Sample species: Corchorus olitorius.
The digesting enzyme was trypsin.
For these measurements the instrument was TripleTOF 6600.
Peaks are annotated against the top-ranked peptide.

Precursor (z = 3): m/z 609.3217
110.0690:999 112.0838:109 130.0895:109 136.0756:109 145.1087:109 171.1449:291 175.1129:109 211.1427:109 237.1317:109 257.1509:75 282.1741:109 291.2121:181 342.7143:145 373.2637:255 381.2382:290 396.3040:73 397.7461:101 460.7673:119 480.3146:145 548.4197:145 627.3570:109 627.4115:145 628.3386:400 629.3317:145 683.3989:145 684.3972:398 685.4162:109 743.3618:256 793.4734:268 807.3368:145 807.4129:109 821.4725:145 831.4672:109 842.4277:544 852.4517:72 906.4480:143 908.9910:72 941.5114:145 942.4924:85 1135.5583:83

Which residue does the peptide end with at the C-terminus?
R (arginine).

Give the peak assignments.
110.07  imm(H)
145.11  tag ion
175.11  y1
257.15  y2-NH3
282.17  b1
342.71  b5^2+
373.26  y3
381.24  b2
460.77  b7^2+
480.31  b3
627.36  b4
628.34  y6-CH4SO
629.33  y6-CH4SO isotope
684.40  b5
793.47  a6
807.34  y7
821.47  b6
906.45  y8
941.51  y9-CH4SO

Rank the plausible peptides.
1. (+144.10)-HVVFGHVVDGM(+15.99)DVVR (99%)

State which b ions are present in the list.
b1, b2, b3, b4, b5, b6 and b7.

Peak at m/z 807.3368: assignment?
At m/z 807.3368 the ion is y7, which denotes the last 7 residues (DGMDVVR), charge 1+.